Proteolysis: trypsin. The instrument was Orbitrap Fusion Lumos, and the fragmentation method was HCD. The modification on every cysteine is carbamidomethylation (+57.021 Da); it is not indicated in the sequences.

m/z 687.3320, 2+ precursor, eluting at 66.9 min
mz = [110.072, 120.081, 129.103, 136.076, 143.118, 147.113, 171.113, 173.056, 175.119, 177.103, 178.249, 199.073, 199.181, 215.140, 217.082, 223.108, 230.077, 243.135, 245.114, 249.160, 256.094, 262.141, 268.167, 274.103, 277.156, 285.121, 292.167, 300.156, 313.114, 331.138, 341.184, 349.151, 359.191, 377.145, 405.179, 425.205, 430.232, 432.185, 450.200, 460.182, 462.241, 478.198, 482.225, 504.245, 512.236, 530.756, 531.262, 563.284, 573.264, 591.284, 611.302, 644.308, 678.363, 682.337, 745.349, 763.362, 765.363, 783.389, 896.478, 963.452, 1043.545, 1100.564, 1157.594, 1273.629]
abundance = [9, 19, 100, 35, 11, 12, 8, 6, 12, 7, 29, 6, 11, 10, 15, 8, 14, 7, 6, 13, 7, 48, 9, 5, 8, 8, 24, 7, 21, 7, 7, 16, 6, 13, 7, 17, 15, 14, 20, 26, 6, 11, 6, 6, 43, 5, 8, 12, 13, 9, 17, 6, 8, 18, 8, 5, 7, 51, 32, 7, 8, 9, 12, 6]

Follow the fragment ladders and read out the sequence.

Charge 2+ and m/z 687.3320 put the neutral mass of the precursor at 1372.649 Da.

The y ions, taken from the C-terminus, build up from water plus a proton (19.018):
y2 262.141: +243.123 = tentatively D + K, or R + S, order unknown
y3 425.205: +163.064 = Y
y4 512.236: +87.031 = S
y5 611.302: +99.066 = V
y6 682.337: +71.035 = A
y7 783.389: +101.052 = T
y8 896.478: +113.089 = L/I
y9 1043.545: +147.067 = F
y10 1100.564: +57.019 = G
y11 1157.594: +57.030 = G
The gap from the last y ion to the whole peptide (MH+) is 216.06, which corresponds to tentatively D + T, or E + S, order unknown

b series (read from the N-terminus; start 1.007, a proton):
b2 217.082: +216.075 = tentatively D + T, or E + S, order unknown
b3 274.103: +57.021 = G
b5 478.198: +204.095 = tentatively F + G, order unknown
b6 591.284: +113.086 = L/I
b8 763.362: +172.078 = tentatively A + T, order unknown

What the steps support is [216.075 Da]GGFLTAVSY[243.123 Da]; they leave the rest open. I and L are not distinguished.

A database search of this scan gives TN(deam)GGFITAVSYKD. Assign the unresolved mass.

216.075 = TN(deam) (calculated 216.075)
243.123 = KD (calculated 243.122)
Its calculated mass is 1372.651 Da, and the precursor gives 1372.649.

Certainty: 98%
Fragment ions:
  120.081 immonium F
  136.076 immonium Y
  143.118 internal-AV-CO
  171.113 internal-AV
  173.056 internal-N(deam)G
  199.073 b2-H2O+
  215.140 internal-IT
  217.082 b2+
  230.077 internal-N(deam)GG
  245.114 y2-NH3+
  256.094 b3-H2O+
  262.141 y2+
  274.103 b3+
  292.167 internal-YK
  313.114 b4-H2O+
  359.191 internal-TAVS
  377.145 internal-N(deam)GGF
  425.205 y3+
  450.200 a5+
  460.182 b5-H2O+
  478.198 b5+
  512.236 y4+
  563.284 a6+
  573.264 b6-H2O+
  591.284 b6+
  611.302 y5+
  682.337 y6+
  745.349 b8-H2O+
  763.362 b8+
  783.389 y7+
  896.478 y8+
  1043.545 y9+
  1100.564 y10+
  1157.594 y11+